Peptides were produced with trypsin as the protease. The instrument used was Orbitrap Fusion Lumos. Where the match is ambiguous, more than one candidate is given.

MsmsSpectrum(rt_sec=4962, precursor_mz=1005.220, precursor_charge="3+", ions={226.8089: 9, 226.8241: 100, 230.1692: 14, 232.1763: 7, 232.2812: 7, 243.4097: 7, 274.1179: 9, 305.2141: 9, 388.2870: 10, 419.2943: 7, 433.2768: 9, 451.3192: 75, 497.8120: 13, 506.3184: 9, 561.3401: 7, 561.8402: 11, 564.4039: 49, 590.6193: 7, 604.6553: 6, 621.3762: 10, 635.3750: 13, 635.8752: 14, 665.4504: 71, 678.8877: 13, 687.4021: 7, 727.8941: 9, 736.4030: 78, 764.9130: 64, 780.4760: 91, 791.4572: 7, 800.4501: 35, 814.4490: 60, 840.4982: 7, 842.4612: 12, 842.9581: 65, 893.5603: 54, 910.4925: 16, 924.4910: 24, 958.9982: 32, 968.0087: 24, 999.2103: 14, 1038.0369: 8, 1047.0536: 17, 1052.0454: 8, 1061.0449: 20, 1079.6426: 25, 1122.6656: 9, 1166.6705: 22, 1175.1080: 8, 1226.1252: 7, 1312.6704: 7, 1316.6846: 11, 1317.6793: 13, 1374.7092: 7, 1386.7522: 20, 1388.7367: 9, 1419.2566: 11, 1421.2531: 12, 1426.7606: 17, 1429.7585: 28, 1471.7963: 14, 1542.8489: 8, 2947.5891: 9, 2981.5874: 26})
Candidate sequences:
1. [TMTpro]-QK[TMTpro]EQFSDGVGYSWIDTLK[TMTpro], probability 0.99
Modified residues: a TMTpro tag on the N-terminus, a TMTpro tag on K2 and a TMTpro tag on K18 | Molecular formula: C119[13C]21H216N26[15N]6O40 | Theoretical neutral mass: 3012.6378 Da | Matched intensity: 67% | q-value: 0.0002
Peak identities: int. SW (274.1179), intact tag (305.2141), b(1)+ (433.2768), y(1)+ (451.3192), b(3)++ (497.8120), b(4)++ (561.8402), y(2)+ (564.4039), b(5)++ (635.3750), b(5)++ isotope (635.8752), y(3)+ (665.4504), b(6)++ (678.8877), b(7)-NH3++ (727.8941), b(7)++ (736.4030), b(8)++ (764.9130), y(4)+ (780.4760), b(9)++ (814.4490), b(10)++ (842.9581), y(5)+ (893.5603), b(11)++ (924.4910), b(12)-H2O++ (958.9982), b(12)++ (968.0087), parent-H2O+++ (999.2103), b(13)-H2O++ (1052.0454), b(13)++ (1061.0449), y(6)+ (1079.6426), b(4)+ (1122.6656), y(7)+ (1166.6705), b(15)++ (1175.1080), y(9)+ (1386.7522), b(7)+ (1471.7963), y(11)+ (1542.8489)